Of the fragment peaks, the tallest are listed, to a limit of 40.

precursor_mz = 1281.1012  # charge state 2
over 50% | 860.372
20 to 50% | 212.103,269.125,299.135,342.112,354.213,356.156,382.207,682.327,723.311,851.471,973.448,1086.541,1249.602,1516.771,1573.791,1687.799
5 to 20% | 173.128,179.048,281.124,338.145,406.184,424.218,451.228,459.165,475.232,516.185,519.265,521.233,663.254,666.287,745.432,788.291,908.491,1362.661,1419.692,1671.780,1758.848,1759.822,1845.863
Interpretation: SLGPNSC(cam)SANGPGLYLIHGPNLYC(cam) - 99%
Modifications: carbamidomethylation on C7 and carbamidomethylation on C24
Calculated monoisotopic mass: 2560.1839 Da
Precursor error: +1.5 ppm
Matched intensity: 72%
Bond coverage: 15 of 23
Source protein: Hemopexin (HPX, P02790)
Protein positions: 412-435
Taxon: Homo sapiens
Assigned peaks: a2 at 173.128; y1 at 179.048; internal PN at 212.103; internal GPN at 269.125; internal PNS-H2O at 281.124; internal PNS at 299.135; y2 at 342.112; internal GPNS at 356.156; internal LGPN at 382.207; internal HGPN at 406.184; b5-H2O at 451.228; internal PNSC(cam) at 459.165; y5 at 666.287; y6 at 723.311; y7 at 860.372; y8 at 973.448; y9 at 1086.541; y10 at 1249.602; y11 at 1362.661; y12 at 1419.692; y13 at 1516.771; y14 at 1573.791; y15 at 1687.799; y16 at 1758.848; y17 at 1845.863

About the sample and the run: Origin (species): Homo sapiens. Sample conditions: clinical group: histologically normal; time: adult; material: gallbladder; extract: basic reversed-phase peptide fractionation; method: basic reversed-phase fractionation, LTQ Orbitrap Elite; fraction: 01. Fragmentation by HCD.